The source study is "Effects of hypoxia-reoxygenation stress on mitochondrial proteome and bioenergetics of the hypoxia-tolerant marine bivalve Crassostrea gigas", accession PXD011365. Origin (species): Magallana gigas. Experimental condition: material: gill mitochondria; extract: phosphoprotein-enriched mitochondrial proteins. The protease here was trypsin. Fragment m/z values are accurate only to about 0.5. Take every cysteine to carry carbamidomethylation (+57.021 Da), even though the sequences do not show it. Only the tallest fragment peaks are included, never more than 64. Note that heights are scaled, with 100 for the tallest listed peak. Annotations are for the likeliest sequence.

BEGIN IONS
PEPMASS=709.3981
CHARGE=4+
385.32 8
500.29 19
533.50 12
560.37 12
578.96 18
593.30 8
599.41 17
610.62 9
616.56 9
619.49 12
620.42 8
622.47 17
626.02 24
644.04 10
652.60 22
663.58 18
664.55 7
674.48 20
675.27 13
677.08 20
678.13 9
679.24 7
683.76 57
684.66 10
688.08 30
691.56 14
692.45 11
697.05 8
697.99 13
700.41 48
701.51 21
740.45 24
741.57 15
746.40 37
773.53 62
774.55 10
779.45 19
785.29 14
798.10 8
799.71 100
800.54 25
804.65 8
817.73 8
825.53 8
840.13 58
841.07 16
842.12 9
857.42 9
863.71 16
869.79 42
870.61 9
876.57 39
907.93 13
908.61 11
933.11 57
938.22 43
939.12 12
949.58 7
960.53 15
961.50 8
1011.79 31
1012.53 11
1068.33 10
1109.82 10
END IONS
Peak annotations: 385.32 is y_3+, 500.29 is y_4+, 599.41 is y_5+, 700.41 is y_6+, 960.53 is y_8+, 578.96 is y_10++, 840.13 is b_15++, 938.22 is b_17++, 1011.79 is b_18++, 1068.33 is b_19++, 746.40 is b_20+++, 817.73 is b_22+++, 1109.82 is b_20-H2O++, 701.51 is y_6+ isotope, 961.50 is y_8+ isotope
Suggested sequence: VVDKIDADKELPNLQPVFITVDPLR (confidence 0.90)
Modifications: none | Formula: C129H212N32O39 | Calculated mass: 2833.5589 Da | Error: +1.5 ppm | Backbone bonds with an ion: 7 of 24 | Precursor neutral mass: 2833.563 Da